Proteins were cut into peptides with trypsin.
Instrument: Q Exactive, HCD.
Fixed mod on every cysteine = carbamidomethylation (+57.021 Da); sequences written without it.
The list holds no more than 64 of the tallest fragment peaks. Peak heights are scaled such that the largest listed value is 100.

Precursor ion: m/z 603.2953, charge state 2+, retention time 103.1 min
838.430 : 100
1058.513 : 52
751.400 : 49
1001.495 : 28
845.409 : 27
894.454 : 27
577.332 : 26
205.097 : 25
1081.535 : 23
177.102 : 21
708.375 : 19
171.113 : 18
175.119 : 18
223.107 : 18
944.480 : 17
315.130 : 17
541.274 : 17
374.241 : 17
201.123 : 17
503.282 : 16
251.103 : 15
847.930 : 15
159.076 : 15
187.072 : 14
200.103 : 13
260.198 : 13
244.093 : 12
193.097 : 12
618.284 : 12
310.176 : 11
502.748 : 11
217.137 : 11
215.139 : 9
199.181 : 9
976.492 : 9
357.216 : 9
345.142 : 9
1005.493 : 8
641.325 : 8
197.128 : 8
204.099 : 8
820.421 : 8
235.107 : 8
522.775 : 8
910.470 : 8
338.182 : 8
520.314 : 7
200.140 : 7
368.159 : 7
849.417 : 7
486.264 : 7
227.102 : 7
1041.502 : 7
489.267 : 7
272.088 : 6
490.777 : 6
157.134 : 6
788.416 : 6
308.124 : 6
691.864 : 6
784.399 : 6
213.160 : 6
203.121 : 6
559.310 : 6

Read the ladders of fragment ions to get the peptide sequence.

In neutral form, the 2+ precursor at m/z 603.2953 has a mass of 1204.576 Da.

The y-ion series, read from the C-terminus, with a start of 19.018 (water plus a proton):
y2 260.198: +241.180 = a gap (could be K + L/I, in either order)
y3 374.241: +114.043 = N
y4 503.282: +129.041 = E
y6 751.400: +248.118 = a gap (could be F + T, in either order)
y7 838.430: +87.030 = S
y8 1001.495: +163.065 = Y
y9 1058.513: +57.018 = G
From: last y ion; to: whole peptide (MH+); difference: 147.07 = F

Series: b; read from: N-terminus; start: a proton (1.007):
b2 205.097: +204.090 = a gap (could be F + G, in either order)
b3 368.159: +163.062 = Y

Sequence with mass gaps: FGYS{248.118}EN{241.180}.

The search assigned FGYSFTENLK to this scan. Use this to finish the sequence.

The gap of 248.118 is FT, calculated 248.116.
The gap of 241.180 is LK, calculated 241.179.
Calculated mass 1204.576 Da; observed 1204.576 Da.

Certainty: almost certain
Peaks accounted for:
260.198 y2
374.241 y3
503.282 y4
751.400 y6
838.430 y7
1001.495 y8
1058.513 y9
205.097 b2
368.159 b3
357.216 y3-NH3
820.421 y7-H2O
1041.502 y9-NH3
177.102 a2
308.124 int(GYS)
345.142 int(TEN)